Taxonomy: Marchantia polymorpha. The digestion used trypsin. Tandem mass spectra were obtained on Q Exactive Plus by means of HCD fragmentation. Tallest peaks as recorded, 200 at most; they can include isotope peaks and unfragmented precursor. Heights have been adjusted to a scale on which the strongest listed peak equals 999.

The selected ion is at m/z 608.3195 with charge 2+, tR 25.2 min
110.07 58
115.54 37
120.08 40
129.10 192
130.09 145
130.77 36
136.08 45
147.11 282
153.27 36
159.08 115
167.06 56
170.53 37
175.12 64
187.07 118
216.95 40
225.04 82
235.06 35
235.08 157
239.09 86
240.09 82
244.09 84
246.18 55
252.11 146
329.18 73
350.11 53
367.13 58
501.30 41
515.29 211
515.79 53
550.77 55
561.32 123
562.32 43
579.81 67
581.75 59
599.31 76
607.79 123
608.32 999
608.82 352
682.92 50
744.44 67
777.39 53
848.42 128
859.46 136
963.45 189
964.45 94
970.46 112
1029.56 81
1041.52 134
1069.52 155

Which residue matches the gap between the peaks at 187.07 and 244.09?
For a gap of 57.02, the match is glycine (G), with residue mass 57.02.

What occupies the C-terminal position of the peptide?
Lysine, symbol K.

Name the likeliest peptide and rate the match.
GEGLDSRPSAVK
Posterior probability: 99%
Alternative assignments: none found

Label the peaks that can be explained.
129.10 is y1-H2O, 130.09 is y1-NH3, 147.11 is y1, 159.08 is a2, 187.07 is b2, 244.09 is b3, 246.18 is y2, 501.30 is y5, 515.29 is y10(2+), 515.79 is y10(2+)+i, 579.81 is y11(2+), 599.31 is parent-H2O(2+), 608.32 is parent(2+), 608.82 is parent(2+)+i, 744.44 is y7, 859.46 is y8, 970.46 is b10, 1029.56 is y10, 1069.52 is b11

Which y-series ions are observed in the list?
y1, y2, y5, y7, y8, y10 and y11.